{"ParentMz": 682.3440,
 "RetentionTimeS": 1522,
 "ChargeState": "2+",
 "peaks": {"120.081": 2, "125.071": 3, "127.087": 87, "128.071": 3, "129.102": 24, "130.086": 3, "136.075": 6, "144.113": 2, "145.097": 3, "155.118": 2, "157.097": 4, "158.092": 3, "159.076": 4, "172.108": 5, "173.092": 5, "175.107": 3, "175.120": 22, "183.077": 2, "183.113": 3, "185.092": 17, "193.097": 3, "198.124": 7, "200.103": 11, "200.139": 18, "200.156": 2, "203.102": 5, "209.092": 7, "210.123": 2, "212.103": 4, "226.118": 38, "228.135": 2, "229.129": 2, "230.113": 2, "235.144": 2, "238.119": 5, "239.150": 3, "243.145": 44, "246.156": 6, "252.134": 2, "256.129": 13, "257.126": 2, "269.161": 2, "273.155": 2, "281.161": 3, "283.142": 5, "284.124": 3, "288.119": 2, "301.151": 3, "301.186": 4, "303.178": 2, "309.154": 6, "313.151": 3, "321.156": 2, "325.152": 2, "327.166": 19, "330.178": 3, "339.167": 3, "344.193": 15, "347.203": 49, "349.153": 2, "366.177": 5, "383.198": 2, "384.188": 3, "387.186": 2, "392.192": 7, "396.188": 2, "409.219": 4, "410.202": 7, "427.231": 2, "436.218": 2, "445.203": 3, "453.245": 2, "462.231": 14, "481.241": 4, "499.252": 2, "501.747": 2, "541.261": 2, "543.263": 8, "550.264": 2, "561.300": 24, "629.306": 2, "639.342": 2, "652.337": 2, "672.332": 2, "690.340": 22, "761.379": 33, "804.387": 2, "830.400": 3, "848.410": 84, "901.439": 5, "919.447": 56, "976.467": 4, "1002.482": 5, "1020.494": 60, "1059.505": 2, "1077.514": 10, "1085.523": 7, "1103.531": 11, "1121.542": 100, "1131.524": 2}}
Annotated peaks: 1121.542 y11, 848.410 y8, 1020.494 y10, 919.447 y9, 347.203 y3, 243.145 b2, 226.118 b2-NH3, 761.379 y7, 561.300 y5, 175.120 y1, 690.340 y6, 327.166 b3-NH3, 185.092 int. TT-H2O, 344.193 b3, 462.231 y4, 1103.531 y11-H2O, 246.156 y2, 173.092 int. TA, 901.439 y9-H2O, 1002.482 y10-H2O, 203.102 int. TT, 212.103 int. ASA-H2O, 159.076 int. AS, 830.400 y8-H2O, 158.092 y1-NH3, 330.178 y3-NH3, 175.107 int. TT-CO, 445.203 y4-NH3, 145.097 int. TA-CO, 501.747 y10-H2O 2+, 288.119 int. SAE, 427.231 b4-H2O, 672.332 y6-H2O, 387.186 int. SAEV, 273.155 int. K[+43.0058]T, 499.252 b5-NH3, 230.113 int. ASA, 229.129 y2-NH3
Possible identities:
1. AK[+43.0058]TTASAEVDTAR [highly likely, 90%]
Calculated monoisotopic mass: 1362.6739 Da
Precursor error: -0.3 ppm
Explained intensity: 66%
Bond coverage: 11 of 12
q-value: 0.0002
Source protein: DNA helicase (PTSG_00622, F2TX04)
Protein positions: 516-528
Organism: Salpingoeca rosetta
Measured neutral mass: 1362.673 Da
Residues whose order the peaks leave open: A1-K2

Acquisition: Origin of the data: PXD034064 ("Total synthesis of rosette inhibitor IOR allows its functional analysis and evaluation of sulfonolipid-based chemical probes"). Enzyme: trypsin.